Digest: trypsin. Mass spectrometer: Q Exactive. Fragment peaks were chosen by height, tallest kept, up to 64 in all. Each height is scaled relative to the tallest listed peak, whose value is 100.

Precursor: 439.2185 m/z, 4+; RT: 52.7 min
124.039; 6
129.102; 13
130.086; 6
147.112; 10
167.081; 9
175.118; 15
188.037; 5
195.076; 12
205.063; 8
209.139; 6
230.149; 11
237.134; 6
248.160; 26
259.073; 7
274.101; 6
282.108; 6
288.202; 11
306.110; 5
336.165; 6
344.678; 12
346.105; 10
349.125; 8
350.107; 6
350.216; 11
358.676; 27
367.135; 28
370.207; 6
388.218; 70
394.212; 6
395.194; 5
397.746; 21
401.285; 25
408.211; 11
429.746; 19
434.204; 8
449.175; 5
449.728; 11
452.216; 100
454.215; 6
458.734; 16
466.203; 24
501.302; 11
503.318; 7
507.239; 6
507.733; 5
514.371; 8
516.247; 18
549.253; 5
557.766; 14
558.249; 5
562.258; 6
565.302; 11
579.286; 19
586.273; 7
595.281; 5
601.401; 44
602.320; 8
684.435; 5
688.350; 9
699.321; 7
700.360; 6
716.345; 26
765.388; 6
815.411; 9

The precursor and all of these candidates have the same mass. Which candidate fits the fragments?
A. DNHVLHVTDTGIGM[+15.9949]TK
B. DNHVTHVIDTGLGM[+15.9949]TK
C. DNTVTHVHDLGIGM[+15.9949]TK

Candidate A, DNHVLHVTDTGIGM[+15.9949]TK.

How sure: 99%
Peak assignments: y1-H2O+ 129.10, y1-NH3+ 130.09, y1+ 147.11, internal-GM[+15.9949] 205.06, internal-HV-CO 209.14, y2-H2O+ 230.15, internal-HV 237.13, y2+ 248.16, internal-DTG 274.10, internal-GM[+15.9949]T 306.11, b3-H2O+ 349.13, b3-NH3+ 350.11, internal-HVL 350.22, b6++ 358.68, b3+ 367.14, y4-CH4SO+ 388.22, y3+ 395.19, b7++ 408.21, y4-H2O+ 434.20, b4-NH3+ 449.18, b8-H2O++ 449.73, y4+ 452.22, b8++ 458.73, b4+ 466.20, y5-CH4SO+ 501.30, b9-H2O++ 507.24, b9-NH3++ 507.73, b9++ 516.25, b10-H2O++ 557.77, b5-NH3+ 562.26, y5+ 565.30, b5+ 579.29, b11-H2O++ 586.27, b11++ 595.28, a6+ 688.35, b6-NH3+ 699.32, b6+ 716.35, b7+ 815.41